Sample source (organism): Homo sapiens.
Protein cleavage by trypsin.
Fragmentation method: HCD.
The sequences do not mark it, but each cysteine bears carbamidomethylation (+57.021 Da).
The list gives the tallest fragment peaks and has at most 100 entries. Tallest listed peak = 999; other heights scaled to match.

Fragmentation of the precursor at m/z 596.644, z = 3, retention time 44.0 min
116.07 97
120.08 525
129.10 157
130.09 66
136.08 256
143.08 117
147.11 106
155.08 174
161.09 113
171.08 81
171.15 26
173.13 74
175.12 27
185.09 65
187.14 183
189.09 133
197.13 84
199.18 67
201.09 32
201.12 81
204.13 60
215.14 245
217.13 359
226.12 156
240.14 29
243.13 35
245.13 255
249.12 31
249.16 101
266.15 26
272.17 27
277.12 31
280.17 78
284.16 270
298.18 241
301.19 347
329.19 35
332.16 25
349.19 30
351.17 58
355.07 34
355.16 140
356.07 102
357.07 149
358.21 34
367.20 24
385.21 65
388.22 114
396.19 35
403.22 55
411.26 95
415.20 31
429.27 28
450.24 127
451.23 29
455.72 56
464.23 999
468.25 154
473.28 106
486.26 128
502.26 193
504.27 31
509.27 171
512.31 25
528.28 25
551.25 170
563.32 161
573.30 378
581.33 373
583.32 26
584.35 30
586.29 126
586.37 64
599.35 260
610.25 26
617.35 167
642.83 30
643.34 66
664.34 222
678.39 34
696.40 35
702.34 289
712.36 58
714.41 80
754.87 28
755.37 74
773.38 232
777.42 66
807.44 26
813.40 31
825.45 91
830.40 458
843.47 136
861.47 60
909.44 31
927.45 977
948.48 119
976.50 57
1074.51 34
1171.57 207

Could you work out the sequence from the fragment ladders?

For precursor m/z 596.644 and charge 3+: neutral mass 1786.910 Da.

Stepping through the y ions from the C-terminus, beginning from water plus a proton (19.018):
y1 147.11: +128.09 = K
y2 204.13: +57.02 = G
y3 301.19: +97.06 = P
y4 388.22: +87.03 = S
y5 502.26: +114.04 = N
y6 573.30: +71.04 = A
y7 702.34: +129.04 = E
y8 773.38: +71.04 = A
y9 830.40: +57.02 = G
y10 927.45: +97.05 = P
y12 1171.57: +244.12 = a gap that could be F + P, or L/I + M
Intact peptide (MH+) less the final y ion: 616.35 = a gap of unknown composition

Beginning at a proton (1.007), read the b ions from the N-terminus:
b2 189.09: +188.08 = a gap that could be S + T
b4 403.22: +214.13 = a gap that could be L/I + T
b5 504.27: +101.05 = T
b6 617.35: +113.08 = L/I
b7 714.41: +97.06 = P
b8 861.47: +147.06 = F

Result: [188.08][214.13]TLPFPGAEANSPGK, incomplete where a mass is shown. Each L may be isoleucine.

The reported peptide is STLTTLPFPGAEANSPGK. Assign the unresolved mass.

The gap of 188.08 is ST, calculated 188.080.
The gap of 214.13 is LT, calculated 214.132.
Whole peptide: calculated 1786.910 Da, measured 1786.910.

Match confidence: 99%
What each peak is: 120.08 imm(F) | 129.10 y1-H2O+ | 130.09 y1-NH3+ | 147.11 y1+ | 155.08 internal PG | 161.09 a2+ | 171.08 b2-H2O+ | 185.09 internal SP | 187.14 internal TL-CO | 189.09 b2+ | 197.13 internal TL-H2O | 201.09 internal AE | 204.13 y2+ | 215.14 internal TL | 217.13 internal PF-CO | 226.12 internal PGA | 245.13 internal PF | 284.16 b3-H2O+ | 301.19 y3+ | 355.16 internal PGAE | 358.21 internal LPF | 385.21 b4-H2O+ | 388.22 y4+ | 403.22 b4+ | 429.27 internal LTTL | 455.72 y10-NH3++ | 464.23 y10++ | 486.26 b5-H2O+ | 502.26 y5+ | 504.27 b5+ | 573.30 y6+ | 586.29 y12++ | 599.35 b6-H2O+ | 617.35 b6+ | 642.83 y13++ | 696.40 b7-H2O+ | 702.34 y7+ | 714.41 b7+ | 755.37 y8-H2O+ | 773.38 y8+ | 830.40 y9+ | 843.47 b8-H2O+ | 861.47 b8+ | 909.44 y10-H2O+ | 927.45 y10+ | 1171.57 y12+